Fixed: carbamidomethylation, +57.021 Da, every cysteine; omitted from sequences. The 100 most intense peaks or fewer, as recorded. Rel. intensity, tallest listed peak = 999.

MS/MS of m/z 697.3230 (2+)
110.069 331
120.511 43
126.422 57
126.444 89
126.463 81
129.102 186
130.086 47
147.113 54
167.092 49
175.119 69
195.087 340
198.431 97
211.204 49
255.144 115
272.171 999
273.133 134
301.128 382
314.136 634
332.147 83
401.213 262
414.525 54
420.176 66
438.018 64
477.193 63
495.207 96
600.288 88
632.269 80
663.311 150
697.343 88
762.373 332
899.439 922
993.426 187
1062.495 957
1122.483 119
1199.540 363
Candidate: GHHYHVFDEPR
Match confidence: 99%
Mods: none; Backbone bonds with an ion: 8 of 10; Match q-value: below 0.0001
Fragment assignments:
| m/z | ion |
|---|---|
| 272.171 | y2 |
| 1062.495 | y8 |
| 899.439 | y7 |
| 314.136 | b3-H2O |
| 301.128 | int HY |
| 1199.540 | y9 |
| 195.087 | b2 |
| 762.373 | y6 |
| 110.069 | immonium H |
| 401.213 | y3 |
| 993.426 | b8 |
| 663.311 | y5 |
| 273.133 | int HY-CO |
| 1122.483 | b9 |
| 255.144 | y2-NH3 |
| 495.207 | b4 |
| 600.288 | y9 2+ |
| 332.147 | b3 |
| 632.269 | b5 |
| 175.119 | y1 |
| 477.193 | b4-H2O |
| 167.092 | a2 |

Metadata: Sampled organism(s): Sordaria macrospora. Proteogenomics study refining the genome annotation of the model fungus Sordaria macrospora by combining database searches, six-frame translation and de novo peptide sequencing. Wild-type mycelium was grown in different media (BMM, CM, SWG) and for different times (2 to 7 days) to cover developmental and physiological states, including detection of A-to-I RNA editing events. Experimental condition: strain: R19027 (wild type); genotype: wild type; genome: PRJNA391581; material: mycelium; time: 7 days; medium: BMM liquid medium; method: trypsin digestion, pH 8. Protease: trypsin.